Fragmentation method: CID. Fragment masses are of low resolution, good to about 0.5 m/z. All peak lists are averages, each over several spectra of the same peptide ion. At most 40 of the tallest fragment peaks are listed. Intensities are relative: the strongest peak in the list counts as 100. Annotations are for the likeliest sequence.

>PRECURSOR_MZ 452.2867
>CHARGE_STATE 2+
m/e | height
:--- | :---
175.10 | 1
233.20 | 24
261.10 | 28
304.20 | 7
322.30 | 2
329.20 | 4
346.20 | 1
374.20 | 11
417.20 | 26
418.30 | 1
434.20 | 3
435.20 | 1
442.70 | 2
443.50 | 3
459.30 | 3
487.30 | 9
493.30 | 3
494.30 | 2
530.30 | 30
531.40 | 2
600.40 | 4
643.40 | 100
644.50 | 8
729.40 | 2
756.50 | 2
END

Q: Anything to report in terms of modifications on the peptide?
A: The answer is no.

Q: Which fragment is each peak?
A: y1 +R 175.10, y2 +E 304.20, y3 +I 417.20, y4 +L 530.30, y5 +L 643.40, b2 +FL 261.10, b3 +L 374.20, b4 +L 487.30, b5 +I 600.40, b6 +E 729.40, a2 233.20, a3 346.20, a4 459.30, parent-H2O²⁺ 443.50, y3+i 418.30, y4+i 531.40, y5+i 644.50

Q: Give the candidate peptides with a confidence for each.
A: FLLLIER, almost certain

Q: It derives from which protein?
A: Large ribosomal subunit protein uL24 (rpl26, P78946), residues 77 to 83.